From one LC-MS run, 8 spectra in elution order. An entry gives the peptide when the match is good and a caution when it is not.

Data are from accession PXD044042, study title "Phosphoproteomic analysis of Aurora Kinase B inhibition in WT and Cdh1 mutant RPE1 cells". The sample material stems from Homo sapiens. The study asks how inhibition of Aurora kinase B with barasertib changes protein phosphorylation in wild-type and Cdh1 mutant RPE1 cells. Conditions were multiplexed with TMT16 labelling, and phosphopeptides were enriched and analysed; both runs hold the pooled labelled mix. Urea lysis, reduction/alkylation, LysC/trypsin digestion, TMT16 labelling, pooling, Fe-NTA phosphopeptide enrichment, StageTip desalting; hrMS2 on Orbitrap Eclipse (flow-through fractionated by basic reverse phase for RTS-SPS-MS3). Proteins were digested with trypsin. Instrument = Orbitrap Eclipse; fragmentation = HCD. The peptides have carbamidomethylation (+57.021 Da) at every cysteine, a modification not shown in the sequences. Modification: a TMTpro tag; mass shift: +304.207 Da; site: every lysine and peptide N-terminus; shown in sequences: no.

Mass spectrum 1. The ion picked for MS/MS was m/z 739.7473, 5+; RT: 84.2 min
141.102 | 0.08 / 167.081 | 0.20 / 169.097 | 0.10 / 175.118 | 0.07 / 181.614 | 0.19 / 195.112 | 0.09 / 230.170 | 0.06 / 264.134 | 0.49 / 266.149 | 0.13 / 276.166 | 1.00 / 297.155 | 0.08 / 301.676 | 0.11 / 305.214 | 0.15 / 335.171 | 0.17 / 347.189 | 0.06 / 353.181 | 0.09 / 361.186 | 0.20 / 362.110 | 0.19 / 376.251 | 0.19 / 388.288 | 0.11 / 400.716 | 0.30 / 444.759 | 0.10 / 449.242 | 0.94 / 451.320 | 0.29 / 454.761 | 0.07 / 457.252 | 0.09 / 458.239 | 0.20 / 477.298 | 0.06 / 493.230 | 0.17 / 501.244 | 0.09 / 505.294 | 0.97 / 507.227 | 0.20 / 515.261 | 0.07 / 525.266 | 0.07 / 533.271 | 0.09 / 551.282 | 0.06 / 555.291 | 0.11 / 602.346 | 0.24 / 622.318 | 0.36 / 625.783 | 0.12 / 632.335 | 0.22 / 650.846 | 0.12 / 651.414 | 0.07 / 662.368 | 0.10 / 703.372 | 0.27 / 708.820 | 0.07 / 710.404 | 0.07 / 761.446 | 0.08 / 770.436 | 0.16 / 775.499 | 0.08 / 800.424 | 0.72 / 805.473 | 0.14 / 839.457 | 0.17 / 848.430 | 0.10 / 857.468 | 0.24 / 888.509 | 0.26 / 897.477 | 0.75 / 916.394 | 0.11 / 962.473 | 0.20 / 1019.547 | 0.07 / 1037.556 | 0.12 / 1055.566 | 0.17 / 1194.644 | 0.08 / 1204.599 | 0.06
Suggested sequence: AEPPASPTPPS[Phospho]PPPPPS[Phospho]PPAS[Phospho]PSLPPAGAIDTR, 65%
Annotation: 276.166 (y2); 505.294 (b2); 449.242 (y9++); 897.477 (y9); 800.424 (y8); 400.716 (y8++); 703.372 (y7); 857.468 (b6); 602.346 (b3); 632.335 (y6); 376.251 (b1); 362.110 (internal PPS[Phospho]); 839.457 (b6-H2O); 1055.566 (b8); 770.436 (b5); 305.214 (cleaved tag); 266.149 (internal PPA); 1037.556 (b8-H2O); 169.097 (internal PA); 353.181 (internal PPAS); 195.112 (internal PP); 1194.644 (y12); 141.102 (internal PA-CO); 297.155 (internal PAGA); 525.266 (internal PAGAID); 175.118 (y1); 477.298 (a2); 551.282 (internal PPASPT)

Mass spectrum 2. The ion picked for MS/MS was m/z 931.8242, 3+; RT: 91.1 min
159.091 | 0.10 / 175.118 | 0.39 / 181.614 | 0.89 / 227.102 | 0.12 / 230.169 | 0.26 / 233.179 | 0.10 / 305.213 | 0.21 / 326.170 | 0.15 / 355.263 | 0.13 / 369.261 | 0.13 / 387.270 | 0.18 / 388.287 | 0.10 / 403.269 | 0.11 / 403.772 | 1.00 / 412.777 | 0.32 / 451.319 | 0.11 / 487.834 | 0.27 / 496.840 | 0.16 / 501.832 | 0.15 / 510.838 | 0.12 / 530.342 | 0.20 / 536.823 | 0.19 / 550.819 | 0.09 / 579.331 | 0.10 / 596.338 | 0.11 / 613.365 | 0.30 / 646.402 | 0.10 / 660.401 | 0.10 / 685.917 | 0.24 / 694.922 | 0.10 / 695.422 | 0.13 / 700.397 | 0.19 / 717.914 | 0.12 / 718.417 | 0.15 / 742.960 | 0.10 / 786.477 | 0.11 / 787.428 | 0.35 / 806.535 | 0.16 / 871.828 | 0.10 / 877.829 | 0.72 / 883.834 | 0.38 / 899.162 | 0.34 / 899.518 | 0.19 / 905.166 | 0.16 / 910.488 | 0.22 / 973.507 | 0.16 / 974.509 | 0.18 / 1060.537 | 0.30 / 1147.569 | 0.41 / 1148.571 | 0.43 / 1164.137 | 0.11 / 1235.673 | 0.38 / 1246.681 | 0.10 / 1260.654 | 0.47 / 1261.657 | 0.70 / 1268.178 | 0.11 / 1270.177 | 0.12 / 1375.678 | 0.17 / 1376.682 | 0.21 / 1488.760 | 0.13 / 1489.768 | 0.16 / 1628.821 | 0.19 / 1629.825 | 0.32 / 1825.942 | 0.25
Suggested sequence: KS[Phospho]PVGM[Oxidation]LDLSSWSSPEVLR with an M+1 precursor, 99%
Formula: C108[13C]14H201N26[15N]4O39PS | Source protein: Pericentrin (PCNT, O95613)
Annotation: 403.772 (b2-H3PO4++); 1261.657 (y11 iso1); 1260.654 (y11); 1148.571 (y10 iso1); 1147.569 (y10); 175.118 (y1); 787.428 (y7); 1629.825 (y15-CH4SO iso1); 1060.537 (y9); 613.365 (y5); 305.213 (cleaved tag); 1376.682 (y12 iso1); 530.342 (b5-H3PO4++); 700.397 (y6); 1628.821 (y15-CH4SO); 387.270 (y3); 974.509 (y8 iso1); 1375.678 (y12); 1489.768 (y13 iso1); 973.507 (y8); 806.535 (b2-H3PO4); 718.417 (b8-H3PO4++ iso1); 501.832 (b4-H3PO4++); 326.170 (internal PEV); 369.261 (b1++); 1488.760 (y13); 717.914 (b8-H3PO4++); 596.338 (y5-NH3); 579.331 (b5++); 159.091 (imm W); 660.401 (b7-H3PO4++); 550.819 (b4++)

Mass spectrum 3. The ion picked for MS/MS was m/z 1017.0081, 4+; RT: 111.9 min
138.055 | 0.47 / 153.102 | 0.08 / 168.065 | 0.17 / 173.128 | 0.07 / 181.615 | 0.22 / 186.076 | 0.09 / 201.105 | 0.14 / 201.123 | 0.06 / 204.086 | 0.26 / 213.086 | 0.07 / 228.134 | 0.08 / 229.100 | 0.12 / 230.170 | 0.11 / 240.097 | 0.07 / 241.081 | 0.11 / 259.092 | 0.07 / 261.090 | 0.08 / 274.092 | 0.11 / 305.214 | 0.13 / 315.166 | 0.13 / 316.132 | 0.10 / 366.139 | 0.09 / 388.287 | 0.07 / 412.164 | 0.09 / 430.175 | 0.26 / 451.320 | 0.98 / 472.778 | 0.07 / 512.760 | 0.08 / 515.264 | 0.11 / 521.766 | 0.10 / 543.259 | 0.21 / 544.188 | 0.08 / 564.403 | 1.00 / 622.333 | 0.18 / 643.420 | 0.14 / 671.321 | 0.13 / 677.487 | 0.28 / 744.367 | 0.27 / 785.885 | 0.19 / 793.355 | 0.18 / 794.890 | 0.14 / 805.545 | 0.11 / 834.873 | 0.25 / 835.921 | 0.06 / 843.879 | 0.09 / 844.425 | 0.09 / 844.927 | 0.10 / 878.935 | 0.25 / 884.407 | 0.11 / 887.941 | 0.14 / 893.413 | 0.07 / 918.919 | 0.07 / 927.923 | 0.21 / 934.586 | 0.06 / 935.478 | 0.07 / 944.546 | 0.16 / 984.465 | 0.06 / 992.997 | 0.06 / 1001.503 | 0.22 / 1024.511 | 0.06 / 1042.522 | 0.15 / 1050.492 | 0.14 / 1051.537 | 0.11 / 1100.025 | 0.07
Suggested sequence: RLS[Phospho]ATEPSDEDTVSLNVPMSNIMEEEQIIK with an M+1 precursor, 75%; else RLSAT[Phospho]EPSDEDTVSLNVPMSNIMEEEQIIK with an M+1 precursor, 15%
Source protein: Leucine-rich repeat and calponin homology domain-containing protein 1 (LRCH1, Q9Y2L9)
Annotation (first sequence): 564.403 (y2); 451.320 (y1); 677.487 (y3); 744.367 (b11-H3PO4++); 430.175 (internal PMSN); 834.873 (b12-H2O++); 1001.503 (b16-H3PO4++); 927.923 (b14-H2O++); 543.259 (internal PMSNI); 622.333 (b9-H3PO4++); 793.355 (b11++); 944.546 (b6-H3PO4); 1042.522 (b6); 1050.492 (b16++); 887.941 (b14-H3PO4++); 794.890 (b12-H3PO4++); 201.105 (internal PM-CO); 643.420 (b3-H3PO4); 671.321 (b9++); 315.166 (internal SLN); 305.214 (cleaved tag); 229.100 (internal PM); 241.081 (internal EE-H2O); 884.407 (b13-H2O++); 805.545 (y4); 316.132 (internal PMS); 521.766 (b6++); 844.927 (b13-H3PO4++ iso1); 843.879 (b12++); 844.425 (b13-H3PO4++); 228.134 (internal LN); 261.090 (internal ME); 544.188 (internal PSDED); 512.760 (b6-H2O++); 173.128 (internal TV-CO); 1100.025 (b17++); 259.092 (internal EE); 472.778 (b6-H3PO4++); 893.413 (b13++); 201.123 (internal TV); 1024.511 (b6-H2O); 984.465 (b15-H2O++); 934.586 (y5)

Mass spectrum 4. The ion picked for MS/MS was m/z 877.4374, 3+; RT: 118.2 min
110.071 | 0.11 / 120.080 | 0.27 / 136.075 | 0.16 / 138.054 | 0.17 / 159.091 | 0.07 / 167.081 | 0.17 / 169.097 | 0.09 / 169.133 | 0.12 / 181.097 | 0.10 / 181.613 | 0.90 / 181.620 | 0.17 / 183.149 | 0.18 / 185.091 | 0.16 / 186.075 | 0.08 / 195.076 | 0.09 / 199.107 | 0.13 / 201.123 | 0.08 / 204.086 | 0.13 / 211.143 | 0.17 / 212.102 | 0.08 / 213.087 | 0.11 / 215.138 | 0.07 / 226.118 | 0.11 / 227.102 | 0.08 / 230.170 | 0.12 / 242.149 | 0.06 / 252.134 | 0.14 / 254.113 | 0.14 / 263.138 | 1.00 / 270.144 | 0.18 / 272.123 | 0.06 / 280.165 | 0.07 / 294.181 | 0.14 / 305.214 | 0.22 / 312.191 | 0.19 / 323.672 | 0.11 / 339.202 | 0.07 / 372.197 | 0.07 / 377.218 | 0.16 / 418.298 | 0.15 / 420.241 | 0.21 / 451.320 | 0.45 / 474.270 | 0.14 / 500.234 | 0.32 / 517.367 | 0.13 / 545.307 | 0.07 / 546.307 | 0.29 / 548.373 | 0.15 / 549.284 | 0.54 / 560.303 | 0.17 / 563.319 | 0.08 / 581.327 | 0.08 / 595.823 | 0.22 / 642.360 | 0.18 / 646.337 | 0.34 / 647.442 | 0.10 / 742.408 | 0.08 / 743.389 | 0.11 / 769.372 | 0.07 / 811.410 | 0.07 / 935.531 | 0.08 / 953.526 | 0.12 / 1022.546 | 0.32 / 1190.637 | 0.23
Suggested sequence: DEPPPLS[Phospho]PAPLTPATPSSLDPF, 90%
Formula: C111[13C]7H182N23[15N]2O40P | Source protein: E3 ubiquitin-protein ligase HUWE1 (HUWE1, Q7Z6Z7)
Annotation: 263.138 (y2); 549.284 (b2); 646.337 (b3); 500.234 (internal PSSLD); 1022.546 (b7-H3PO4); 120.080 (imm F); 1190.637 (b9-H3PO4); 305.214 (cleaved tag); 420.241 (b1); 312.191 (internal PLT); 270.144 (internal TPA); 254.113 (internal PSS-H2O); 294.181 (internal PLT-H2O); 252.134 (internal TPA-H2O); 953.526 (b6); 743.389 (b4); 581.327 (internal PLTPAT); 272.123 (internal PSS)

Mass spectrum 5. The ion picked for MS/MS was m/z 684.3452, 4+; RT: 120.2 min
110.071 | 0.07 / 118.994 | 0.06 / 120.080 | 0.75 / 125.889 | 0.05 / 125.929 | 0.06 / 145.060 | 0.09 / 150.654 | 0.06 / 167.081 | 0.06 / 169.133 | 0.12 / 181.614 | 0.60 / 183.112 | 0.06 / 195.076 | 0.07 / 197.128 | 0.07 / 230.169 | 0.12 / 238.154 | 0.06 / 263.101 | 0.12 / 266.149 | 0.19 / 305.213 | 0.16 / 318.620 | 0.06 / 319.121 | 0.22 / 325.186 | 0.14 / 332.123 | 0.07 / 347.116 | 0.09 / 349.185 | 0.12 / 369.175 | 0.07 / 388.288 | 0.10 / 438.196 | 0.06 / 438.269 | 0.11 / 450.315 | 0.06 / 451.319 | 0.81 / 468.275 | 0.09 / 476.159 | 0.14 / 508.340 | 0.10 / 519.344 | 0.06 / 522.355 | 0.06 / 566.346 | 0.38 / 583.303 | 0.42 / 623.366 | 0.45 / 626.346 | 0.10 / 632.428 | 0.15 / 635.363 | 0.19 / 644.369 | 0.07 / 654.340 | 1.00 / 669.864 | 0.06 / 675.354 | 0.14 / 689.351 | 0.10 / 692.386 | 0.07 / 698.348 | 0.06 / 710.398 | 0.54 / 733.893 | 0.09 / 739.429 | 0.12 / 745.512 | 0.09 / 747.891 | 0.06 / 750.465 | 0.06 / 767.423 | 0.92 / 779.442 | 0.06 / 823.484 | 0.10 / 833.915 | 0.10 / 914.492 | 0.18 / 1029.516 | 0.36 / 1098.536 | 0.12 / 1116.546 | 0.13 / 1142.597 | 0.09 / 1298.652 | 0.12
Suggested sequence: YDAIFDSLS[Phospho]PVN[Deamidated]GFLSGDK, 90%
Formula: C109[13C]14H187N22[15N]4O41P | Source protein: Epidermal growth factor receptor substrate 15 (EPS15, P42566)
Annotation: 654.340 (b3); 767.423 (b4); 451.319 (y1); 120.080 (imm F); 710.398 (y4); 623.366 (y3); 583.303 (b2); 566.346 (y2); 1029.516 (b6); 914.492 (b5); 305.213 (cleaved tag); 1116.546 (b7); 263.101 (internal FD); 169.133 (internal PV-CO); 739.429 (a4); 1098.536 (b7-H2O); 1298.652 (b9-H3PO4); 823.484 (y5); 626.346 (a3); 1142.597 (y8); 145.060 (internal SG); 468.275 (b1); 197.128 (internal PV); 369.175 (internal PVN[Deamidated]G); 692.386 (y4-H2O); 669.864 (y10++)

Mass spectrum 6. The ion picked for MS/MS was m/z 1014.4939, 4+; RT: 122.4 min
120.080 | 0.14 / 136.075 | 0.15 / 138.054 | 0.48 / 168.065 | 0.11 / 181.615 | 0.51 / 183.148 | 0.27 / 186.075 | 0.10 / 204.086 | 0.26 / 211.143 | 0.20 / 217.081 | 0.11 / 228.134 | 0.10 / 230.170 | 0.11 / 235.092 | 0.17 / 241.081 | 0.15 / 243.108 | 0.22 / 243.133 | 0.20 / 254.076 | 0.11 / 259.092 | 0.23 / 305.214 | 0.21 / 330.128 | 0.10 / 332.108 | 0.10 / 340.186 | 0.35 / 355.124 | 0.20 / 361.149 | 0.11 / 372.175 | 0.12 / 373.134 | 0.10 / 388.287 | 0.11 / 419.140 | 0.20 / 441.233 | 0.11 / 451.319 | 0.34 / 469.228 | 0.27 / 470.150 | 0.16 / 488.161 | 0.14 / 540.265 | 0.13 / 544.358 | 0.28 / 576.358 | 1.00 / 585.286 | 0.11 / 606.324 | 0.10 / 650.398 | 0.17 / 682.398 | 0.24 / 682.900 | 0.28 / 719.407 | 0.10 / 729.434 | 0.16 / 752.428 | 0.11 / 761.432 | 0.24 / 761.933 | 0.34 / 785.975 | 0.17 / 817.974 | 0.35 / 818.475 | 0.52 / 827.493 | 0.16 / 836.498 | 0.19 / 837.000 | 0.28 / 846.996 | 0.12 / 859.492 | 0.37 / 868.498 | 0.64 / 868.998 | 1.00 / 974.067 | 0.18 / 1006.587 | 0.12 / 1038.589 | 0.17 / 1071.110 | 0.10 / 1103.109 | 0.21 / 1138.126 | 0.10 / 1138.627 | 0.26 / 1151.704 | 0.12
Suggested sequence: PM[Oxidation]GLKPDGTITPLEEALNQY[Phospho]SVIEETSSDTD, 30%; else PM[Oxidation]GLKPDGTITPLEEALNQYSVIEETSS[Phospho]DTD, 20%; else PM[Oxidation]GLKPDGTITPLEEALNQYS[Phospho]VIEETSSDTD, 20%; else PM[Oxidation]GLKPDGTITPLEEALNQYSVIEET[Phospho]SSDTD, 5%
Annotation (first sequence): 868.998 (b11++ iso1); 576.358 (b5++); 868.498 (b11++); 818.475 (b10++ iso1); 859.492 (b11-H2O++); 817.974 (b10++); 340.186 (internal PLE); 761.933 (b9++ iso1); 682.900 (b7++ iso1); 469.228 (internal PLEE); 1138.627 (b16++ iso1); 761.432 (b9++); 682.398 (b7++); 305.214 (cleaved tag); 419.140 (y4-H2O); 235.092 (y2); 136.075 (imm Y); 540.265 (internal PLEEA); 1151.704 (b5); 372.175 (internal LEE); 441.233 (internal TPLE); 217.081 (y2-H2O); 752.428 (b9-H2O++); 585.286 (internal PDGTIT); 1138.126 (b16++); 330.128 (internal EEA); 332.108 (y3-H2O); 606.324 (b3); 719.407 (b4)

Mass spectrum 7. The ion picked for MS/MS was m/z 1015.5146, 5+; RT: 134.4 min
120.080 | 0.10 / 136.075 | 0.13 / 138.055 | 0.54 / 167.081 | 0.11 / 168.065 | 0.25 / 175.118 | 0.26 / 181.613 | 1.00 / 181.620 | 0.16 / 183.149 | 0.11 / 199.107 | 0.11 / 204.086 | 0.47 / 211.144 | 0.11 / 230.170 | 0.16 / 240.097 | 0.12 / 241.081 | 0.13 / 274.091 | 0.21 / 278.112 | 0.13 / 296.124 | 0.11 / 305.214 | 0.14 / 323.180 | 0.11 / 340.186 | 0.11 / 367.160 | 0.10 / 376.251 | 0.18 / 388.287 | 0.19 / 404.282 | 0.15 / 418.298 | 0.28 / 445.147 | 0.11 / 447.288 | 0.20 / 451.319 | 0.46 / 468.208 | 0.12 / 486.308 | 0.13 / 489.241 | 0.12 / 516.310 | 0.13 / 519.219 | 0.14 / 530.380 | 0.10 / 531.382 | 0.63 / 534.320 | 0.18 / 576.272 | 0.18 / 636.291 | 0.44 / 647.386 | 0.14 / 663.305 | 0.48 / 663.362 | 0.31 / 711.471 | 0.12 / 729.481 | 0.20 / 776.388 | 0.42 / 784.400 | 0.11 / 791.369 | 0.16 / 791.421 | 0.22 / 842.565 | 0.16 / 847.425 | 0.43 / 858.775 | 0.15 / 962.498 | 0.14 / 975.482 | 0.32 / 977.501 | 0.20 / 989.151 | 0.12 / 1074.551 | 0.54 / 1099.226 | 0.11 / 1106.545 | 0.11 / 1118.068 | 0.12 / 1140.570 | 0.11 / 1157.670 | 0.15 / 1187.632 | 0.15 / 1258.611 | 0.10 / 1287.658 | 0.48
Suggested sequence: AASEQQADTSGGDS[Phospho]PKDESKPPFSYAQLIVQAISSAQDR with an M+1 precursor, 35%; else AASEQQADT[Phospho]SGGDSPKDESKPPFSYAQLIVQAISSAQDR with an M+1 precursor, 15%; else AASEQQADTS[Phospho]GGDSPKDESKPPFSYAQLIVQAISSAQDR with an M+1 precursor, 10%; else AASEQQADTSGGDSPKDESKPPFS[Phospho]YAQLIVQAISSAQDR with an M+1 precursor, 10%
Annotation (first sequence): 1074.551 (y10); 663.305 (y6); 847.425 (y8); 776.388 (y7); 975.482 (y9); 663.362 (b4); 175.118 (y1); 791.421 (b5); 447.288 (b2); 534.320 (b3); 576.272 (y5); 376.251 (b1); 1187.632 (y11); 305.214 (cleaved tag); 516.310 (b3-H2O); 136.075 (imm Y); 489.241 (y4); 120.080 (imm F)

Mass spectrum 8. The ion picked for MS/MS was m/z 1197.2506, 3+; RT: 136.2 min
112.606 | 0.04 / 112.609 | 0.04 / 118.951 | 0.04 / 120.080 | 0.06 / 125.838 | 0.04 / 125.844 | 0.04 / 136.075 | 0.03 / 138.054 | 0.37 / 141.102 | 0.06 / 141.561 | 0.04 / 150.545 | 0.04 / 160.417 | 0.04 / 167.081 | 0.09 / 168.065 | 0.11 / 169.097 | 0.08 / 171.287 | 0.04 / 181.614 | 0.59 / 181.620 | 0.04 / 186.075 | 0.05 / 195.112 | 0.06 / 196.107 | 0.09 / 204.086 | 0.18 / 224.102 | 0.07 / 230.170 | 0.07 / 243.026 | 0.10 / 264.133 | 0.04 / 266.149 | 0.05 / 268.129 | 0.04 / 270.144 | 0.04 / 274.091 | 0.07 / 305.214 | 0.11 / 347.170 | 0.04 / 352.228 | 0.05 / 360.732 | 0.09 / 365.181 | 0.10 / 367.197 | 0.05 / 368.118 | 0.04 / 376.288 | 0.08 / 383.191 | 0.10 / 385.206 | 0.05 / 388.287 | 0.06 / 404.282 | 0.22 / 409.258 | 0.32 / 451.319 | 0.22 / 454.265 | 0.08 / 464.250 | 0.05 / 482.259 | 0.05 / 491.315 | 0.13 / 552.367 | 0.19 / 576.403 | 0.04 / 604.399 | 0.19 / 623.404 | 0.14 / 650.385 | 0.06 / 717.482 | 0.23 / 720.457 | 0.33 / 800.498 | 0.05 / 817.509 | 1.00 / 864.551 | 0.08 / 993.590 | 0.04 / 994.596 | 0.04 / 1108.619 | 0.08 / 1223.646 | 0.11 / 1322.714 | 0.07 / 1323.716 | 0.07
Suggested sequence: VSLLFEDDVDSGGSLFGS[Phospho]PPTS[Phospho]VPPATK with an M+2 precursor, 20%; else VSLLFEDDVDS[Phospho]GGSLFGS[Phospho]PPTSVPPATK with an M+2 precursor, 20%; else VSLLFEDDVDSGGS[Phospho]LFGS[Phospho]PPTSVPPATK with an M+2 precursor, 15%; else VSLLFEDDVDSGGSLFGS[Phospho]PPT[Phospho]SVPPATK with an M+2 precursor, 10%
Annotation (first sequence): 817.509 (y5); 720.457 (y4); 409.258 (y5++); 717.482 (b4); 451.319 (y1); 404.282 (b1); 552.367 (y2); 604.399 (b3); 623.404 (y3); 491.315 (b2); 305.214 (cleaved tag); 1223.646 (b8); 360.732 (y4++); 1108.619 (b7); 376.288 (a1); 169.097 (internal PA); 864.551 (b5); 1323.716 (b9 iso1); 1322.714 (b9); 195.112 (internal PP); 120.080 (imm F); 141.102 (internal PA-CO); 367.197 (internal PPAT); 266.149 (internal PPA); 994.596 (b6 iso1); 576.403 (a3); 270.144 (internal PAT); 368.118 (internal TS[Phospho]V); 993.590 (b6)